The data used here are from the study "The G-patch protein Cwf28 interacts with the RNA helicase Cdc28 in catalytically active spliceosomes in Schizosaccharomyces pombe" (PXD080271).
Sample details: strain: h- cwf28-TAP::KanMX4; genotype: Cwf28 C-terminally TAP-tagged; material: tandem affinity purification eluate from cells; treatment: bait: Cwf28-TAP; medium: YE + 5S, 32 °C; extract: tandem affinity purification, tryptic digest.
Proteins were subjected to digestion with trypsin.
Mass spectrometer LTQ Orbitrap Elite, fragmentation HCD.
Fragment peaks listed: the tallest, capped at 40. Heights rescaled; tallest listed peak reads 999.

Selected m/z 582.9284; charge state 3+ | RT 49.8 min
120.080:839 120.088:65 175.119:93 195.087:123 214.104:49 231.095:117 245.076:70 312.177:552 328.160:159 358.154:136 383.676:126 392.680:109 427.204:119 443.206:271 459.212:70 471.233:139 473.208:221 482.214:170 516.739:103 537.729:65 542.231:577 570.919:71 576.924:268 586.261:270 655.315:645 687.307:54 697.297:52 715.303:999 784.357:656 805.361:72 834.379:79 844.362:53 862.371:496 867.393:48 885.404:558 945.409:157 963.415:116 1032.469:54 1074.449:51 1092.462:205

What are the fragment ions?
175.119: y1, 312.177: y2, 427.204: y3, 214.104: y3++, 542.231: y4, 655.315: y5, 328.160: y5++, 784.357: y6, 392.680: y6++, 885.404: y7, 443.206: y7++, 1032.469: y8, 516.739: y8++, 805.361: y13++, 195.087: b2, 358.154: b3, 471.233: b4, 586.261: b5, 715.303: b6, 862.371: b7, 963.415: b8, 482.214: b8++, 1092.462: b9, 383.676: y6-H2O++, 867.393: y7-H2O, 697.297: b6-H2O, 844.362: b7-H2O, 945.409: b8-H2O, 473.208: b8-H2O++, 1074.449: b9-H2O, 537.729: b9-H2O++, 687.307: a6, 834.379: a7, 576.924: precursor-H2O+++, 231.095: internal TE, 245.076: internal DE, 120.080: F immonium

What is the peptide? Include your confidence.
HGYIDEFTEIDDHR (prob. 0.99)

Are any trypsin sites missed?
It has none.

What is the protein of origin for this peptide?
Small ribosomal subunit protein uS8A (rps2201, P0CT58), residues 44 to 57.

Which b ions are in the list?
b2, b3, b4, b5, b6, b7, b8 and b9.